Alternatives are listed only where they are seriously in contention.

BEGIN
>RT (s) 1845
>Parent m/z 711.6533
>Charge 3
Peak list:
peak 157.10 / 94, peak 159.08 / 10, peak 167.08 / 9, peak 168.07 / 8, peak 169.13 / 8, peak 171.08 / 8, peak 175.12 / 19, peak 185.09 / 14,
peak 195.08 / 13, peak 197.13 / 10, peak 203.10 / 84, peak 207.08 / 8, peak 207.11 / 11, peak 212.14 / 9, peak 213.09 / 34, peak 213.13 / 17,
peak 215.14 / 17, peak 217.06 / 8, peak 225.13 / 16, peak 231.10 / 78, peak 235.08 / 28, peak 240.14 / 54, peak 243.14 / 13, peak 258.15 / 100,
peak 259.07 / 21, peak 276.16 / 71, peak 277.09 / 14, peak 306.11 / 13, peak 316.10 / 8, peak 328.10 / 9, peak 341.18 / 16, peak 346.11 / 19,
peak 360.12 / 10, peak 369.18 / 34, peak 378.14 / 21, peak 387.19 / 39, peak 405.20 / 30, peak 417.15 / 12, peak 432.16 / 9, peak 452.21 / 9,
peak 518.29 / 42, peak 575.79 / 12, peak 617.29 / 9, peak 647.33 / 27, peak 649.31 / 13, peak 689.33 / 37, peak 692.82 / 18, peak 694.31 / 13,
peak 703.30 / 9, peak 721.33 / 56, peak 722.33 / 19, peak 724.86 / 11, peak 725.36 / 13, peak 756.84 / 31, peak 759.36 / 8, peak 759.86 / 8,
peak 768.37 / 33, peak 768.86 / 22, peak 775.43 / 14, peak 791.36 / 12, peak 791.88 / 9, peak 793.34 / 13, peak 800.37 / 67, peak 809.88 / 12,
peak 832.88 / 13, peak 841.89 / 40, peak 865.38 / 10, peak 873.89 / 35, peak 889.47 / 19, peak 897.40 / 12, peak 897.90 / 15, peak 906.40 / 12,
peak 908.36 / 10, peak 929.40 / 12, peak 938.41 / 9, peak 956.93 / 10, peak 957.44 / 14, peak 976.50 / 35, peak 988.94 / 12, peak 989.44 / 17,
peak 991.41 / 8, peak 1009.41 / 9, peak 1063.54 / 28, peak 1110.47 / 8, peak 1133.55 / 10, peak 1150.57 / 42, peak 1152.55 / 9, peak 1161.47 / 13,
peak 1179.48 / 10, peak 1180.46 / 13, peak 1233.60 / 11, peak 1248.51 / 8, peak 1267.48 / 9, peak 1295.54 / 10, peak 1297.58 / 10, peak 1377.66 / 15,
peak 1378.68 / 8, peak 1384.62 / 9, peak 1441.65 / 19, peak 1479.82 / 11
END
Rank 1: C(+57.02)AEMSAVSM(+15.99)SSSNKELEEK (probable, 90%)
PTMs: carbamidomethylation on C1 and oxidation on M9
Formula: C83H141N23O36S3
Monoisotopic mass: 2131.9072 Da
Precursor error: +14.5 ppm
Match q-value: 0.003
Species: Bombyx mori
Observed mass: 2131.938 Da
Specificity: one end was not made by the enzyme
Residues whose order the peaks leave open: C1-V7, E18-K19
Matched peaks:
y_2	276.16
y_3	405.20
y_3²⁺	203.10
y_4	518.29
y_5	647.33
y_6	775.43
y_7	889.47
y_8	976.50
y_9	1063.54
y_10	1150.57
y_10²⁺	575.79
y_11²⁺	649.31
y_12²⁺	692.82
b_17²⁺	929.40
y_2-H2O	258.15
y_3-H2O	387.19
y_10-NH3	1133.55
y_14-H2O²⁺	768.86

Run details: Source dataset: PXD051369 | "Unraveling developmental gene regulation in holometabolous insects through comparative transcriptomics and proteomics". Sampled organism(s): Bombyx mori. Experimental condition: material: whole animal; time: egg, freshly laid (white); stage: egg. Proteolysis was carried out with trypsin. Tandem mass spectra were obtained on Orbitrap Exploris 480 by means of HCD fragmentation.